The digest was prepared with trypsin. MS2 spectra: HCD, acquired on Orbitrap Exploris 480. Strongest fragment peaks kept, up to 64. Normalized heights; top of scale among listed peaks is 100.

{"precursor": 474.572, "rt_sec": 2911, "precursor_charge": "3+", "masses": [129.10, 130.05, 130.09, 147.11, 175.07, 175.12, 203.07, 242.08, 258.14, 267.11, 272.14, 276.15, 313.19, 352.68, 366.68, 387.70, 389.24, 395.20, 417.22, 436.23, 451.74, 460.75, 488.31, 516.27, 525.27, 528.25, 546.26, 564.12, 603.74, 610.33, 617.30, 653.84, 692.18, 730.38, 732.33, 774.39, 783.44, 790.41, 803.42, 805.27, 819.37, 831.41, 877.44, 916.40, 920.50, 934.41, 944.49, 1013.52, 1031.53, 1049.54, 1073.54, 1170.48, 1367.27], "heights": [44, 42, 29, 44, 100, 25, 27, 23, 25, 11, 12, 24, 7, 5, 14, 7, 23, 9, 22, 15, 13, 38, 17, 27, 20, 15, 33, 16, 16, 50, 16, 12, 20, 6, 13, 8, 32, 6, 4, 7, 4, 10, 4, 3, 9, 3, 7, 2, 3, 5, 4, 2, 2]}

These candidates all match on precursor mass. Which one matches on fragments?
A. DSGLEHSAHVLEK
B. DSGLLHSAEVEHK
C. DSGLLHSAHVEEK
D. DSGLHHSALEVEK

A = DSGLEHSAHVLEK. Looking at matched b and y ions, we get 13 for A, 6 for B, 7 for C and 7 for D.

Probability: 99%
Identified fragments: y1-18 at 129.10; y1-17 at 130.09; y1 at 147.11; a2 at 175.07; b2 at 203.07; b3-18 at 242.08; y2-18 at 258.14; EH internal at 267.11; y2 at 276.15; y5^2 at 313.19; y3 at 389.24; SAHV internal at 395.20; y12^3 at 436.23; y8-18^2 at 451.74; y8^2 at 460.75; y4 at 488.31; y9-18^2 at 516.27; y9^2 at 525.27; y11^2 at 610.33; y12^2 at 653.84; y7 at 783.44; b9-18 at 916.40; y8 at 920.50; y9-18 at 1031.53; y9 at 1049.54